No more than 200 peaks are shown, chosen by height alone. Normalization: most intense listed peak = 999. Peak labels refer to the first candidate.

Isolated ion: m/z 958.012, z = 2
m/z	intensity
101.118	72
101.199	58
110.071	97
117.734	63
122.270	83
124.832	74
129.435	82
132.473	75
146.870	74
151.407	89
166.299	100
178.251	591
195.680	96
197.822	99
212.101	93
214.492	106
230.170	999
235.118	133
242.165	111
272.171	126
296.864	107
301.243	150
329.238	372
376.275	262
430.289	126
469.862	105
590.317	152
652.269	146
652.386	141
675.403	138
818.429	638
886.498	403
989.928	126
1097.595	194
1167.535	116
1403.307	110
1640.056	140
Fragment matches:
376.275  y1+ +K[TMT6plex]
652.386  y3+ +FE
886.498  y5+ +PH
1097.595  y7+ +PN
329.238  b1+ +[TMT6plex]-V
430.289  b2+ +T
590.317  b3+ +C[Carbamidomethyl]
818.429  b5+ +LD
301.243  a1+
110.071  imm(H)
230.170  intact tag
Possible sequences:
* [TMT6plex]-VTC[Carbamidomethyl]LDPNPHFEK[TMT6plex] (secure)
Modifications: a TMT 6/10/11-plex tag on the N-terminus, carbamidomethylation on C3 and a TMT 6/10/11-plex tag on K12
Formula: C80[13C]8H137N19[15N]2O24S
Calculated monoisotopic mass: 1914.0075 Da
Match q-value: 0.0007
Source protein: Thiol S-methyltransferase TMT1B (TMT1B, Q6UX53)
Residues: 94-105
Measured neutral mass: 1914.009 Da
Residues the ladder does not order: L4-D5, P6-N7, P8-H9, F10-E11

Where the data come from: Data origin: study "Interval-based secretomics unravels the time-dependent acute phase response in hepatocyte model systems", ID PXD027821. Sample species: Homo sapiens. Sample details: material: secretome (cell culture supernatant). Protein digestion was performed with trypsin. Acquisition instrument: Q Exactive.